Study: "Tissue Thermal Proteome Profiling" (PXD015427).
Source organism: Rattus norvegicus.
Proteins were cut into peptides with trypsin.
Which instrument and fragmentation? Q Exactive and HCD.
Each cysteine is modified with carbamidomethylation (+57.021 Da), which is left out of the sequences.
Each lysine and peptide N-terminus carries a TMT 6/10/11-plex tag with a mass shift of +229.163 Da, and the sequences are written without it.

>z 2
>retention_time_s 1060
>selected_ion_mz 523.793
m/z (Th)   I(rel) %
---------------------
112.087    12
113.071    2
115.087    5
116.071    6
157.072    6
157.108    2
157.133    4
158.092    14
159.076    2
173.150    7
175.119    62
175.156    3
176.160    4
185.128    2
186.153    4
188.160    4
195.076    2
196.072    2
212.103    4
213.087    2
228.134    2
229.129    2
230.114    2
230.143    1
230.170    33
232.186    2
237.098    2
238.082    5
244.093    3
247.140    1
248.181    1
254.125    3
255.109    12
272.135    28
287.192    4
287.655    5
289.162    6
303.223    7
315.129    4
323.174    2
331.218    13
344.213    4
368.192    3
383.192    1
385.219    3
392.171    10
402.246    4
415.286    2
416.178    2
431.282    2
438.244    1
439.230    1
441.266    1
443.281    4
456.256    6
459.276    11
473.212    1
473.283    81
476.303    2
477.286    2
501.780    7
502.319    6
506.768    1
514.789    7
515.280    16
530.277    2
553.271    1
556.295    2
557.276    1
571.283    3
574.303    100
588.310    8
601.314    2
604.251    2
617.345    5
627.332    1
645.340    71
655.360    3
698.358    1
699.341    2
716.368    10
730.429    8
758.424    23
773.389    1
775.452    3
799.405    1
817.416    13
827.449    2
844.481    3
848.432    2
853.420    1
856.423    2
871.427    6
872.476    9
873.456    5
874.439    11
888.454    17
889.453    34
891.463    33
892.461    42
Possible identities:
- TQDAINR [0.99]
Mods: only the fixed ones | Chemical formula: C40[13C]4H76N13[15N]O15 | Theoretical neutral mass: 1045.5719 Da | Matched intensity: 62% | Bonds covered: 6 of 6 | Source protein: DDRGK domain-containing protein 1 (Ddrgk1, D3ZAS9) | Taxon: Rattus norvegicus | Observed mass: 1045.571 Da
Peak annotations:
112.087 → imm. R-NH3
157.108 → y(1)-H2O
157.133 → int. AI-CO
158.092 → y(1)-NH3
175.119 → y(1)
185.128 → int. AI
228.134 → int. IN
230.170 → whole tag
244.093 → int. QD
272.135 → y(2)-NH3
289.162 → y(2)
303.223 → a(1)
315.129 → int. QDA
331.218 → b(1)
385.219 → y(3)-NH3
402.246 → y(3)
431.282 → a(2)
441.266 → b(2)-H2O
456.256 → y(4)-NH3
459.276 → b(2)
473.283 → y(4)
514.789 → precursor-H2O++
515.280 → precursor-NH3++
556.295 → b(3)-H2O
557.276 → b(3)-NH3
571.283 → y(5)-NH3
574.303 → b(3)
588.310 → y(5)
617.345 → a(4)
627.332 → b(4)-H2O
645.340 → b(4)
698.358 → y(6)-H2O
699.341 → y(6)-NH3
716.368 → y(6)
730.429 → a(5)
758.424 → b(5)